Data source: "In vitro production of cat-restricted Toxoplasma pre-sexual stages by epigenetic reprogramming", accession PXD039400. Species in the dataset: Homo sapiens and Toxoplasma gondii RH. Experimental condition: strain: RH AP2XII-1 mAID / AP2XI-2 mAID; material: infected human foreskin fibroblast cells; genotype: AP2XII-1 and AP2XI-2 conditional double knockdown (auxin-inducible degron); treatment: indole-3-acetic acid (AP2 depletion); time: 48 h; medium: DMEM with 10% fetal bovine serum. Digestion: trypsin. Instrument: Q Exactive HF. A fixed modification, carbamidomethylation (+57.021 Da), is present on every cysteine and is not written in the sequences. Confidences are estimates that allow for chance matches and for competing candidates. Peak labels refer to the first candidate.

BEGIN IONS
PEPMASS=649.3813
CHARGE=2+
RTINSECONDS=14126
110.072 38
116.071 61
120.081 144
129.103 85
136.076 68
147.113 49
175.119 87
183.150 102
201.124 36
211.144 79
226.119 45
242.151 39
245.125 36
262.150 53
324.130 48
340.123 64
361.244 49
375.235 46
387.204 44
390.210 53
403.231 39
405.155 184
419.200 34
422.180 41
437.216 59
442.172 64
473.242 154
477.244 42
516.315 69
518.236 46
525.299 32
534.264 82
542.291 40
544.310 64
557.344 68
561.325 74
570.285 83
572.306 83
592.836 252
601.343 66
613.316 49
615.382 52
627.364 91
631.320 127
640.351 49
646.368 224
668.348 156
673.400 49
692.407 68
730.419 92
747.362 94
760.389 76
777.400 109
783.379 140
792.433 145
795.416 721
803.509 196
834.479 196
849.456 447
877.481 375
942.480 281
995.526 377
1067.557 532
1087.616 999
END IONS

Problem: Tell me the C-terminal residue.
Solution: K, that is, lysine.

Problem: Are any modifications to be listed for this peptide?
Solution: No reportable modification.

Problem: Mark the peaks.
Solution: 147.113 y1 +K, 403.231 y3 +QQ, 516.315 y4 +L, 615.382 y5 +V, 730.419 y6 +D, 877.481 y7 +F, 1087.616 y9 +PL, 544.310 y9²⁺, 592.836 y10²⁺ +P, 211.144 b2 +LP, 129.103 y1-H2O, 183.150 a2, 473.242 int(PLFD), 572.306 int(PLFDV), 120.081 immonium F

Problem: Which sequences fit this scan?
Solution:
- LPPLFDVLQQK | almost certain

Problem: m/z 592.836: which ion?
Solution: m/z 592.836 corresponds to y10²⁺, i.e. the last 10 residues (PPLFDVLQQK), charge 2+.

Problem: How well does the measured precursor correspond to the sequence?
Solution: The error is +3.0 ppm relative to the theoretical m/z of 649.3794.

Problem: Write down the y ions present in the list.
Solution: y1, y3, y4, y5, y6, y7, y9 and y10.